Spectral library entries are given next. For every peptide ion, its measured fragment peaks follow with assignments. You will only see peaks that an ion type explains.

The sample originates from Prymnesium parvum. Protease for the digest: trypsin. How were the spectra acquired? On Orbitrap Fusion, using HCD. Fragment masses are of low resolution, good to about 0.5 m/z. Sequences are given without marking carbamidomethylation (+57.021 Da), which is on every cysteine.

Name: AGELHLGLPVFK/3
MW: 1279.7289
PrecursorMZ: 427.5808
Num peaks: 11
120.13 100 imm(F)
129.17 86 b2 or y1-H2O
147.16 74 y1
197.15 29 y3++
276.19 14 y2-H2O
294.20 84 y2
393.24 18 y3
456.24 25 y8++
490.31 48 y4
660.42 25 y6
773.54 20 y7
P(correct): 0.99

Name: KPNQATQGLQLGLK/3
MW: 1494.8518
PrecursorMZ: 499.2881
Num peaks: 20
129.11 56 y1-H2O
147.14 31 y1
226.17 18 b2
242.13 14 y2-H2O
299.15 19 y3-H2O
317.28 50 y3
340.12 30 b3
430.27 43 y4
468.26 45 b4
522.31 11 b5-NH3
539.32 47 b5
541.30 34 y5-NH3
558.35 32 y5
622.32 35 b6-H2O
640.36 29 b6
671.43 20 y6
728.53 100 y7
825.46 20 b8
839.57 30 y8-NH3
856.56 18 y8
P(correct): 0.99

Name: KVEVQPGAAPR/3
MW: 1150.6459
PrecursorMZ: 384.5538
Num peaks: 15
158.10 12 y1-NH3
175.16 35 y1
200.18 11 a2
211.18 10 b2-NH3
228.20 16 b2
272.21 39 y2
284.73 24 y6++
339.25 22 b3-H2O
343.21 26 y3
357.25 25 b3
414.27 42 y4
428.36 16 a4
456.30 34 b4
471.29 100 y5
568.34 90 y6
P(correct): 0.99

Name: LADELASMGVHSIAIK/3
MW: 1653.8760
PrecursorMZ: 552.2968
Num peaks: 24
130.20 12 y1-NH3
147.14 36 y1
157.14 100 a2
185.14 58 b2
215.15 9 b4++
243.18 10 y2-NH3
260.25 10 y2
300.18 20 b3
331.31 14 y3
429.25 21 b4
478.27 10 y9++
521.81 10 y10++
531.41 17 y5
557.31 13 y11++
668.40 32 y6
669.28 11 y6 isotope
767.52 9 y7
824.56 42 y8
825.46 14 y8 isotope
955.60 21 y9
1042.64 44 y10
1043.62 19 y10 isotope
1113.62 31 y11
1114.66 14 y11 isotope
P(correct): 0.99

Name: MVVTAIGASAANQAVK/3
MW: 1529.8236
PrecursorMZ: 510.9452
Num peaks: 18
129.19 32 y1-H2O
147.17 45 y1
203.20 100 a2
216.16 26 b4++
231.12 49 b2
312.24 17 b3-H2O
317.23 17 y3
413.27 20 b4-H2O
484.27 28 b5-H2O
502.29 23 b5
559.37 40 y5
615.27 18 b6
630.40 97 y6
631.34 18 y6 isotope
701.48 43 y7
788.48 50 y8
898.48 19 y10-H2O
916.52 30 y10
P(correct): 0.99

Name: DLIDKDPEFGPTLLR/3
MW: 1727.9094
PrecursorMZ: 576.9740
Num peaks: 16
157.11 6 y1-H2O
175.16 24 y1
201.20 100 a2 or y3++
229.14 33 b2
300.21 27 y5++
342.12 12 b3
401.30 18 y3
502.35 17 y4
506.29 7 y9-H2O++
585.31 8 b5
599.46 46 y5
656.46 52 y6
700.31 17 b6
803.44 33 y7
926.54 23 b8
1029.60 47 y9
P(correct): 0.99